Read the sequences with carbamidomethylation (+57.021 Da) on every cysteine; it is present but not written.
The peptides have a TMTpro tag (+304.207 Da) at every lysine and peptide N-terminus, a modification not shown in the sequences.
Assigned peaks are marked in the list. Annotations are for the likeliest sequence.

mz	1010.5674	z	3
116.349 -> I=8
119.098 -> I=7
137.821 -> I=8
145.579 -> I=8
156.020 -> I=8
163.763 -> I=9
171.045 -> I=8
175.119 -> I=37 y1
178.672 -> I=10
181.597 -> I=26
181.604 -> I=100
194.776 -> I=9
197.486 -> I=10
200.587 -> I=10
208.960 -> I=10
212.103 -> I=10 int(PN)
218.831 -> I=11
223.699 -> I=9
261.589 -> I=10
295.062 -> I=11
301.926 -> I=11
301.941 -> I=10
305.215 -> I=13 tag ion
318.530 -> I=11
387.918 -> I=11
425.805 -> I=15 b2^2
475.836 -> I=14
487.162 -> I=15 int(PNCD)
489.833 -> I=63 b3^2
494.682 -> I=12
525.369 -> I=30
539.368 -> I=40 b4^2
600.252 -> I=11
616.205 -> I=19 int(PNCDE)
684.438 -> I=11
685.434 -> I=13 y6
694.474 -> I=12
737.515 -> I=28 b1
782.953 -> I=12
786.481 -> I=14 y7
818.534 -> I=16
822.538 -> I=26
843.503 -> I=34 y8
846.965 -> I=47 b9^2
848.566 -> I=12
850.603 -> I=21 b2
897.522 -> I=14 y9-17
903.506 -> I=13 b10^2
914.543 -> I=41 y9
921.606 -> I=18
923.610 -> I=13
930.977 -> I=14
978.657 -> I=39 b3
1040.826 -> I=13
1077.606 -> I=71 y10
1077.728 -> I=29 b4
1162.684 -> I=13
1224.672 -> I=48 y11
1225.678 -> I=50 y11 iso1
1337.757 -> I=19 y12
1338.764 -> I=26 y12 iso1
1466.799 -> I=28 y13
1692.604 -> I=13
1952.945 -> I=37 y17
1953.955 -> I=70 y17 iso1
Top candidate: KIQVPNCDEIFYAGTGNLLLR
P(correct): 0.99
Molecular formula: C124[13C]14H223N31[15N]4O38S
Calculated mass: 3028.6665 Da
Error: +4.6 ppm
Cleavages seen: 13 of 20
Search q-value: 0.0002
From protein: Coatomer subunit alpha (Copa, Q8CIE6)
Location: 447-467
Measured neutral mass: 3028.680 Da
Residues whose order the peaks leave open: P5-D8, G16-L20

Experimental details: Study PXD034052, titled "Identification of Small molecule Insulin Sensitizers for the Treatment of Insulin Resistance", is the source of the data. The sample derives from Mus musculus. The study develops a luminescence-based high-throughput assay for GLUT4 translocation and identifies a small-molecule insulin sensitizer that acts through Unc119 proteins, independently of PPAR. Proteomics samples were TMTpro 16-plex labelled, pooled and fractionated, so each run holds a mix of conditions. The sample: multiplex: pooled TMTpro-16plex channels of mixed experimental conditions. Cleavage enzyme: trypsin. The spectra come from Orbitrap Eclipse, and fragmentation was by HCD.